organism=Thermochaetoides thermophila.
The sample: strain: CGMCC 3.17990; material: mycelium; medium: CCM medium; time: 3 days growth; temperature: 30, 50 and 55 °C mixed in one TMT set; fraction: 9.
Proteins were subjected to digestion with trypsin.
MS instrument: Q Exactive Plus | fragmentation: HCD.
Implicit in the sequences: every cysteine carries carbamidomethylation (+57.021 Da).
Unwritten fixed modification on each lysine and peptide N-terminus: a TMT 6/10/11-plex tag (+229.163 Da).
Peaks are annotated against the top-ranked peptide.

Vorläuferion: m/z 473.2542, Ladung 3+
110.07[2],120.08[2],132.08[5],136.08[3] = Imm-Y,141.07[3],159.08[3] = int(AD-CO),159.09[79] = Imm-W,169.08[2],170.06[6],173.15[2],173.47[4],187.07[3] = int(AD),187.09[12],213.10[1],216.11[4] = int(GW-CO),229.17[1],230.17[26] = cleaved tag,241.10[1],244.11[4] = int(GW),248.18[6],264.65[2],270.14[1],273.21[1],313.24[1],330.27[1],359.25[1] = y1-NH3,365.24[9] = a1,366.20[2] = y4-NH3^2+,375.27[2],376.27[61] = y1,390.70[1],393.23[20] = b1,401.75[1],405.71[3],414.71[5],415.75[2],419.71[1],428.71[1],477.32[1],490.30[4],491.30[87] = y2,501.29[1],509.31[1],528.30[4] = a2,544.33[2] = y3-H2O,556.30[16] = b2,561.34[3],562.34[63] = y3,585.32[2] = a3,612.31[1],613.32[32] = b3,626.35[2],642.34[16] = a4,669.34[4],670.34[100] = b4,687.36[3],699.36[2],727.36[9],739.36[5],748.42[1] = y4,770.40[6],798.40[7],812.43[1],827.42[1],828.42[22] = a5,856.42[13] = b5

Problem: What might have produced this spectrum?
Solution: YYGGWADK
Confidence: 99%

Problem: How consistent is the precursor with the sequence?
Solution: Using the theoretical m/z of 473.2554, one obtains an error of -2.5 ppm.

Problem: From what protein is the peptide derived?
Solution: aldehyde dehydrogenase (NAD(+)) (CTHT_0006570, G0RYG1, Chaetomium thermophilum), residues 221 to 228.